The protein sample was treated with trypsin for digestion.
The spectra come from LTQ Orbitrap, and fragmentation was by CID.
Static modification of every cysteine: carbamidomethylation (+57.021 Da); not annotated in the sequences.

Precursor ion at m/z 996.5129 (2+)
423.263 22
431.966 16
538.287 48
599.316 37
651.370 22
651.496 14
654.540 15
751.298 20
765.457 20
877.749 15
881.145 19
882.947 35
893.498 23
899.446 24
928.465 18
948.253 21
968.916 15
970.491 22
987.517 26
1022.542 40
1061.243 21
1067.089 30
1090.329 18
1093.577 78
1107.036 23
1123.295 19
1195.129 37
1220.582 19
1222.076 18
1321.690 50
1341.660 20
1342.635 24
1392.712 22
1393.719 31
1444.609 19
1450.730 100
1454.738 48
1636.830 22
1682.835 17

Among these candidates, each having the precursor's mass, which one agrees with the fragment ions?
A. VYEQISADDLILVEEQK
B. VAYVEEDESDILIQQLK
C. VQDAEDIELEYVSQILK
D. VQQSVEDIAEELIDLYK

The answer is D. Matches (b and y ions) = 0 for A, 0 for B, 1 for C and 15 for D.

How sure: 0.99
Assigned peaks: 1450.730 (y12), 1093.577 (y9), 1321.690 (y11), 1454.738 (b13), 538.287 (y4), 1022.542 (y8), 882.947 (y15++), 899.446 (b8), 893.498 (y7), 970.491 (b9), 651.370 (y5), 1636.830 (y14), 423.263 (y3), 1341.660 (b12), 1682.835 (b15)